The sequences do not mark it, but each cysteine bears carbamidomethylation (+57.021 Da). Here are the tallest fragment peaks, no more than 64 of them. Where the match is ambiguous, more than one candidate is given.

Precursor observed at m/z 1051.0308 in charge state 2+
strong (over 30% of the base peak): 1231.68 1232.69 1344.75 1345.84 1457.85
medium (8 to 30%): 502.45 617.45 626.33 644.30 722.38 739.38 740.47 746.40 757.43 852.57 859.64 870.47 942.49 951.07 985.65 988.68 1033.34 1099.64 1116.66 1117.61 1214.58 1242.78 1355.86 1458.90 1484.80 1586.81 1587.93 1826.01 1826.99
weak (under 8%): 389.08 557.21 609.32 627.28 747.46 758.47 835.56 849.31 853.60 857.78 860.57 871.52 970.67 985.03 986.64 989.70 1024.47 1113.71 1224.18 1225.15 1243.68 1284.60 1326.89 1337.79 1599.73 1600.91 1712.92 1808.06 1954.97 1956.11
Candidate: SLGEQELLDQEIEDLIEK (99%)
Modifications: none
Molecular formula: C90H149N21O36
Intensity explained: 87%
Cleavages seen: 14 of 17
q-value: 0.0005
Protein match: Cysteine--tRNA ligase (cysS, Q06752)
Species: Bacillus subtilis
Measured neutral mass: 2100.047 Da
Termini: one end was not made by the enzyme
What each peak is: y3 (389.08), y4 (502.45), y5 (617.45), b6-H2O (626.33), b6 (644.30), b7-H2O (739.38), y6 (746.40), y6 M+1 (747.46), b7 (757.43), b7 M+1 (758.47), b8-H2O (852.57), y7 (859.64), y7 M+1 (860.57), b8 (870.47), b8 M+1 (871.52), y16++ (951.07), y8-H2O (970.67), b9 (985.65), b9 M+1 (986.64), y8 (988.68), y8 M+1 (989.70), y9-NH3 (1099.64), b10 (1113.71), y9 (1116.66), y9 M+1 (1117.61), y10-NH3 or a11 (1214.58), y10 (1231.68), y10 M+1 (1232.69), b11 (1242.78), b11 M+1 (1243.68), y11-H2O (1326.89), b12-H2O (1337.79), y11 (1344.75), y11 M+1 (1345.84), b12 (1355.86), y12 (1457.85), y12 M+1 (1458.90), b13 (1484.80), y13 (1586.81), y13 M+1 (1587.93), b14 (1599.73), b14 M+1 (1600.91), b15 (1712.92), b16-H2O (1808.06), b16 (1826.01), b16 M+1 (1826.99), b17 (1954.97), b17 M+1 (1956.11)

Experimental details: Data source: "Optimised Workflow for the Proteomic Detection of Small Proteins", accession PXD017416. Species of origin: Bacillus subtilis subsp. subtilis str. 168. Experimental condition: strain: 168 trp+; material: cells; extract: trypsin digest; method: LTQ Orbitrap Elite, CID. The protease used was trypsin. MS/MS fragmentation: CID. Low-resolution MS/MS; allow 0.5 m/z on fragment masses.